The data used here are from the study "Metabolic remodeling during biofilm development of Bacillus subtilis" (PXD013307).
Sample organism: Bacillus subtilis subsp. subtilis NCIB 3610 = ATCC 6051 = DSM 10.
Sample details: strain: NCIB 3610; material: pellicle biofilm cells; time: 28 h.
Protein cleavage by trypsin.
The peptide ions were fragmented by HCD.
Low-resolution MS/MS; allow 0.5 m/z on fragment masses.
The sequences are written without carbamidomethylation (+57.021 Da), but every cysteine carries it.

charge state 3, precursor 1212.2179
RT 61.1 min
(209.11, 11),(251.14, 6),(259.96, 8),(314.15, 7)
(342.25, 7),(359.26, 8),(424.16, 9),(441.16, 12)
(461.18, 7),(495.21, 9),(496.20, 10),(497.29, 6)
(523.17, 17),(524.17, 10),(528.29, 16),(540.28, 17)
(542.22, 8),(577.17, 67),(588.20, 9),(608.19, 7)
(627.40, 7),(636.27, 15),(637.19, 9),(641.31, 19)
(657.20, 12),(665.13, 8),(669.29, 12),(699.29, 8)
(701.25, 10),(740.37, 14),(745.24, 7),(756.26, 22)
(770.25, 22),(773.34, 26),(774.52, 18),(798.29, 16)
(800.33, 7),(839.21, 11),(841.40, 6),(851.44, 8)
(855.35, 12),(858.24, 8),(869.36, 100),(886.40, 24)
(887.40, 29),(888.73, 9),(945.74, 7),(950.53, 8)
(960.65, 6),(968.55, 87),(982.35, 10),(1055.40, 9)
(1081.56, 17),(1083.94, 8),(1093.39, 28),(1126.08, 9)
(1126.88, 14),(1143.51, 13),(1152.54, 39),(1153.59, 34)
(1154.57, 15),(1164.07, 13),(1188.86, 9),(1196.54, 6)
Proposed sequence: EAGNDEAHLM[Oxidation]DEDFVEALEYGMPPTGGLGIGIDR
Posterior probability: 45%
Alternative assignments: EAGNDEAHLMDEDFVEALEYGM[Oxidation]PPTGGLGIGIDR, probability 10%
Positional isomers that this scan does not fully resolve.
Observed mass: 3633.632 Da
Fragment ions for the first candidate:
y11²⁺ 528.29
y12²⁺ 577.17
a6 588.20
b7-H2O 669.29
y8 800.33
b17²⁺ 945.74
y11 1055.40
y31³⁺ 1126.88
y12 1152.54
y12 M+1 1153.59